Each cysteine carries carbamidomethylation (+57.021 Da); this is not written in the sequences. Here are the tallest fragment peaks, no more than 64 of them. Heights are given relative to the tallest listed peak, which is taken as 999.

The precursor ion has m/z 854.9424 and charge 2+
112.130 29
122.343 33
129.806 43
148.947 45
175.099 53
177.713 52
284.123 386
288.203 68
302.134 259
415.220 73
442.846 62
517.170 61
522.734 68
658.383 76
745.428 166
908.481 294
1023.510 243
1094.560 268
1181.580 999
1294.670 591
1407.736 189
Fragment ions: 288.203: y2 +LR, 658.383: y5 +QIE, 745.428: y6 +S, 908.481: y7 +Y, 1023.510: y8 +D, 1094.560: y9 +A, 1181.580: y10 +S, 1294.670: y11 +L, 1407.736: y12 +I, 302.134: b3 +DSV, 415.220: b4 +I, 284.123: b3-H2O
Candidate: DSVILSADYSQIELR (prob. 99%)
PTMs: none
Chemical formula: C74H121N19O27
Monoisotopic mass: 1707.8679 Da
Mass error: +1.4 ppm
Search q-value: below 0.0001
Precursor neutral mass: 1707.870 Da

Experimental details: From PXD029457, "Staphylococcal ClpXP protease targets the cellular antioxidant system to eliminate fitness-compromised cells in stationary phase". Sample organism: Staphylococcus aureus. Proteins were digested with trypsin. Tandem mass spectra were obtained on Orbitrap Fusion Lumos.